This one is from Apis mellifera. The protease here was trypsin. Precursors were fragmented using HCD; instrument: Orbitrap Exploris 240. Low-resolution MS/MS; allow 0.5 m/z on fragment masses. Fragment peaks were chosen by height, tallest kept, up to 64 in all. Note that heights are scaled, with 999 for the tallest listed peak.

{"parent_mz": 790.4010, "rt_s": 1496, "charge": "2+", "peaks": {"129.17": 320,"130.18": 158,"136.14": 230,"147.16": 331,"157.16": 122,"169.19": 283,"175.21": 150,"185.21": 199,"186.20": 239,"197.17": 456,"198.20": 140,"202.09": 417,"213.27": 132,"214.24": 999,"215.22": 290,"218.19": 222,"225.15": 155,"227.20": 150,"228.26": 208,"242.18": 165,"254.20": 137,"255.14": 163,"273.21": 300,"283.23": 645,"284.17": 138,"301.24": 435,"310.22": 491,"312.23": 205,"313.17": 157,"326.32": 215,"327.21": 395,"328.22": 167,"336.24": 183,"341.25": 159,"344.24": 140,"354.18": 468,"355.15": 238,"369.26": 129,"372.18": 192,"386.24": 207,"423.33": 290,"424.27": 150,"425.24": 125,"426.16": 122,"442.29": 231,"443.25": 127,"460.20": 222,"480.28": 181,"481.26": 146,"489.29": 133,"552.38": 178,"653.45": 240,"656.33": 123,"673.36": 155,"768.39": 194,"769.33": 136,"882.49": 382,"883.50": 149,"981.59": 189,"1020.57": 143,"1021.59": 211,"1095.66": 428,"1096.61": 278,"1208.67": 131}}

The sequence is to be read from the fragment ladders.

The precursor ion at m/z 790.4010 carries charge 2+, so its neutral mass is 1578.787 Da.

y series, read from the C-terminus, starting from water plus a proton (19.018):
y1 147.16: +128.14 = K/Q
y2 310.22: +163.06 = Y
y3 423.33: +113.11 = L/I
y4 552.38: +129.05 = E
y5 653.45: +101.07 = T
y6 768.39: +114.94 = D
y7 882.49: +114.10 = N
y8 981.59: +99.10 = V
y9 1095.66: +114.07 = N
y10 1208.67: +113.01 = L/I
Mass difference, last y ion to MH+: 371.12 = a gap (residues unknown)

b series, reading in from the N-terminus, initial value a proton (1.007):
b2 214.24: +213.23 = perhaps G + R, or N + V (order unknown)
b3 301.24: +87.00 = S
b4 372.18: +70.94 = A

Partial sequence: [213.23]SALNVNDTELY(K/Q). Leu and Ile weigh the same, so both are written L.

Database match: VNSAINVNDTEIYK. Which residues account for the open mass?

213.23 = VN (calculated 213.111)
Peptide mass: 1578.789 Da (calculated).

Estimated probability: 99%
Labelled peaks: {"b2": 214.24, "b3-H2O": 283.23, "y2": 310.22, "b4-H2O": 354.18, "b2-NH3": 197.17, "b3": 301.24, "y9": 1095.66, "y7": 882.49, "y1": 147.16, "y1-H2O": 129.17, "a3": 273.21, "y3": 423.33, "y9 isotope": 1096.61, "y5": 653.45, "a2": 186.20, "imm(Y)": 136.14, "y6": 768.39, "b4": 372.18, "y8": 981.59, "y4": 552.38, "y7 isotope": 883.50, "a4": 344.24, "y10": 1208.67}